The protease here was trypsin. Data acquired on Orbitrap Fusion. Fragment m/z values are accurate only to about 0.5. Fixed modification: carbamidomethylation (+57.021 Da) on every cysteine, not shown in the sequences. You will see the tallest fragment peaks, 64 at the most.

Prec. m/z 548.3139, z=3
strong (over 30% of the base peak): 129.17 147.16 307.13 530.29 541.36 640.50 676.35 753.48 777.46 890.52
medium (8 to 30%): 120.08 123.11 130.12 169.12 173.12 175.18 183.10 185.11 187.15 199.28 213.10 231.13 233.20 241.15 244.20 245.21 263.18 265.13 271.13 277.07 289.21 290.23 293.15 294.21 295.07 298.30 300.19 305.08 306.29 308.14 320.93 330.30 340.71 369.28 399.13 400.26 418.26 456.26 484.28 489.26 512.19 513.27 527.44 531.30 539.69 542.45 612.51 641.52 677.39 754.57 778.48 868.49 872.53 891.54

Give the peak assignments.
y1 +K at 147.16 | y3 +AA at 289.21 | y4 +E at 418.26 | y6 +EE at 676.35 | y7 +T at 777.46 | y8 +L at 890.52 | b5 at 541.36 | b6 +V at 640.50 | b6^2 at 320.93 | b7 +L at 753.48 | b9^2 +LT at 484.28 | y1-H2O at 129.17 | y5-NH3 at 530.29 | y5-NH3 isotope at 531.30 | b6 isotope at 641.52 | y6 isotope at 677.39 | b7 isotope at 754.57 | y7 isotope at 778.48 | y8 isotope at 891.54

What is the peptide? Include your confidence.
IKDAIVLLTEEEAAK 0.99

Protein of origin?
ATP-dependent protease ATPase subunit HslU (hslU, P57116), residues 218 to 232.

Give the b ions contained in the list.
b5, b6, b7 and b9.

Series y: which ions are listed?
y1, y3, y4, y6, y7 and y8.

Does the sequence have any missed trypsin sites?
1, after K2.